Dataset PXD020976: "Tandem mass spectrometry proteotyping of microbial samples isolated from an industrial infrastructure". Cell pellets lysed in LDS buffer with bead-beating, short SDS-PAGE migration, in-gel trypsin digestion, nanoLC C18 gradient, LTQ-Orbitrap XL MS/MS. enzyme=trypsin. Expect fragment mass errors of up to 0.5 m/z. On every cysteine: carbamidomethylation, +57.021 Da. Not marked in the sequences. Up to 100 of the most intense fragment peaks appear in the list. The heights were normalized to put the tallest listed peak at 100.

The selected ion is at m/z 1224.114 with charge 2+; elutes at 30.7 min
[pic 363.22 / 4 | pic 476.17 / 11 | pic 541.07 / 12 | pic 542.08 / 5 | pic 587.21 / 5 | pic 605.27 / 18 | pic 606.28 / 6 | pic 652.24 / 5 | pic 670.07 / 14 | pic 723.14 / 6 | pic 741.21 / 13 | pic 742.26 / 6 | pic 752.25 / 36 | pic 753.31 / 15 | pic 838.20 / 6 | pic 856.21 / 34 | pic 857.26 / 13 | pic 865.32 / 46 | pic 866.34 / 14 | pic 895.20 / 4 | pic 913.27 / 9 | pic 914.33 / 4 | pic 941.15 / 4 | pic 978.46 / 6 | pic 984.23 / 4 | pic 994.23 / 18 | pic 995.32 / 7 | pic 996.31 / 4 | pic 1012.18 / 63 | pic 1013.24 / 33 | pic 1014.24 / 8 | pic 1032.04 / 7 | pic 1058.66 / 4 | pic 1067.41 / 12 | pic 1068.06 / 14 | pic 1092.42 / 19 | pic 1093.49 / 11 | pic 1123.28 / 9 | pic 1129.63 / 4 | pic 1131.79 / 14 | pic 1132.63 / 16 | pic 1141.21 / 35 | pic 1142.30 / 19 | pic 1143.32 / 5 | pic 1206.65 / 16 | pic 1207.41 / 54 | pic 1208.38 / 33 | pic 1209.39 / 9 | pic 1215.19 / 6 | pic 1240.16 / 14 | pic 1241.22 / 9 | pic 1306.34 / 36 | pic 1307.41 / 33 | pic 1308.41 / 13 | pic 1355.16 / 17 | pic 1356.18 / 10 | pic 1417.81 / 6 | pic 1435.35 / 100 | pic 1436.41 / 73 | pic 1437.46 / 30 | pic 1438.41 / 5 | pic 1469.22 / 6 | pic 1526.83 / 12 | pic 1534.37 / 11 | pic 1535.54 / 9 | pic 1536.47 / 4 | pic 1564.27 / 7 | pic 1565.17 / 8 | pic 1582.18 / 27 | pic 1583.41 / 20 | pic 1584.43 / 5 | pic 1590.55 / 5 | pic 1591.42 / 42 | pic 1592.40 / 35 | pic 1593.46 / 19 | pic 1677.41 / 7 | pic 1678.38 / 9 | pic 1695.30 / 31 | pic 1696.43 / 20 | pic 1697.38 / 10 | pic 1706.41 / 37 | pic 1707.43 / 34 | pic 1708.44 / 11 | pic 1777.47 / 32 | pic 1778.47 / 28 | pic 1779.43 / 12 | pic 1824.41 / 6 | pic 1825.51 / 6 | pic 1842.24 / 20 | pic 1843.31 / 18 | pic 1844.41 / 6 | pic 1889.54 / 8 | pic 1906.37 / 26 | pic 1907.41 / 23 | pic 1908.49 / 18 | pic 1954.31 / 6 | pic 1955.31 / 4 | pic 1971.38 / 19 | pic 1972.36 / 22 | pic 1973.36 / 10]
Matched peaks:
476.17  y4
605.27  y5
752.25  y6
865.32  y7
978.46  y8
1092.42  y9
1207.41  y10
1306.34  y11
1435.35  y12
1534.37  y13
1591.42  y14
1706.41  y15
1777.47  y16
1032.04  y19²⁺
1067.41  y20²⁺
1131.79  y21²⁺
541.07  b6
670.07  b7
741.21  b8
856.21  b9
913.27  b10
1012.18  b11
1141.21  b12
1240.16  b13
1355.16  b14
1469.22  b15
587.21  y5-H2O
1889.54  y17-NH3
723.14  b8-H2O
838.20  b9-H2O
895.20  b10-H2O
994.23  b11-H2O
1123.28  b12-H2O
1564.27  b16-H2O
1677.41  b17-H2O
1678.38  b17-NH3
1824.41  b18-H2O
984.23  a11
542.08  b6 13C
606.28  y5 13C
742.26  b8 13C
753.31  y6 13C
857.26  b9 13C
866.34  y7 13C
914.33  b10 13C
995.32  b11-H2O 13C
1013.24  b11 13C
1093.49  y9 13C
1142.30  b12 13C
1208.38  y10 13C
1241.22  b13 13C
1307.41  y11 13C
1356.18  b14 13C
1436.41  y12 13C
1535.54  y13 13C
1592.40  y14 13C
1707.43  y15 13C
1778.47  y16 13C
Assignment: LAEAGVEADGVEVDNILFELESK [99%]
Modified residues: none
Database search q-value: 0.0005
Protein match: Polyribonucleotide nucleotidyltransferase (pnp, B2U7R6)